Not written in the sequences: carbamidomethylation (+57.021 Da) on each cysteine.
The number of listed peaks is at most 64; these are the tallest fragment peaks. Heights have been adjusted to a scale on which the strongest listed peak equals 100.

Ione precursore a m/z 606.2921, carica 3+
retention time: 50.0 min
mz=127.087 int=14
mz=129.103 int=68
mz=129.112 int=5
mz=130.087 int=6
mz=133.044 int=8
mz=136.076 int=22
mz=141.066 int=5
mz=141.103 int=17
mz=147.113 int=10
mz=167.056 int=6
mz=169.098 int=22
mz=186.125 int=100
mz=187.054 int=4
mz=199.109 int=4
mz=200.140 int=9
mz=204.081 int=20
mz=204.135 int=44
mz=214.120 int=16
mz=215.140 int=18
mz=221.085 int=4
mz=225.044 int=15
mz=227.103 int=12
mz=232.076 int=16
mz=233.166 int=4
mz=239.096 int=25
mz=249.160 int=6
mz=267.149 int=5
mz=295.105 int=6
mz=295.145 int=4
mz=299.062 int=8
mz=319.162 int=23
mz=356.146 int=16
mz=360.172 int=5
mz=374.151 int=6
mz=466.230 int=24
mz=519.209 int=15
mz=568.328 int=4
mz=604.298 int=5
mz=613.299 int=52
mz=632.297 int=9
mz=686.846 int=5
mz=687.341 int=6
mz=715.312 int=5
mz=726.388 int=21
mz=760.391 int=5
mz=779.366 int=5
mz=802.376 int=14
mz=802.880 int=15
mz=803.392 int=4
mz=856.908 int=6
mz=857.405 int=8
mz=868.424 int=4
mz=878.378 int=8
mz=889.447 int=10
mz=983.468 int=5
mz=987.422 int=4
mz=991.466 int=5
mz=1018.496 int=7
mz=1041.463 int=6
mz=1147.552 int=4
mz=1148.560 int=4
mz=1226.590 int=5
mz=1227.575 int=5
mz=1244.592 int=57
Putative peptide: NVCAKPEEYIFFDGK
Estimated confidence: 99%
Modifications: only the fixed ones | Monoisotopic mass: 1815.8502 Da | Precursor mass error: +2.4 ppm | Backbone bonds with an ion: 13 of 14 | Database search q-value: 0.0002 | Neutral mass: 1815.854 Da | Order not shown by the fragments: N1-V2
What each peak is: y1 147.113; y2 204.135; y3 319.162; y4 466.230; y5 613.299; y6 726.388; y7 889.447; y8 1018.496; y9 1147.552; y10 1244.592; y11++ 686.846; y13++ 802.376; b2 214.120; b3 374.151; y1-H2O 129.103; y1-NH3 130.087; y10-H2O 1226.590; y10-NH3 1227.575; a2 186.125; internal-PE-CO 199.109; internal-AK 200.140; internal-CA-CO 204.081; internal-PE 227.103; internal-CA 232.076; internal-FF-CO 267.149; internal-FF 295.145; internal-PEE 356.146; internal-CAK 360.172; internal-PEEY 519.209; internal-PEEYI 632.297; internal-PEEYIF 779.366; imm C(cam) 133.044; imm Y 136.076; y13++ 13C 802.880; y9 13C 1148.560

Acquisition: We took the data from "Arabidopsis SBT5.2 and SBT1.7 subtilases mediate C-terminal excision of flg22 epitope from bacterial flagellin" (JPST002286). Sample details: organism: Arabidopsis thaliana; strain: Columbia; material: submerged culture medium; genotype: wild type; medium: B5 liquid medium with 1% sucrose; extract: Lys-C/trypsin digest. Digestion enzyme: trypsin. Fragment spectra were generated by HCD and measured on Q Exactive.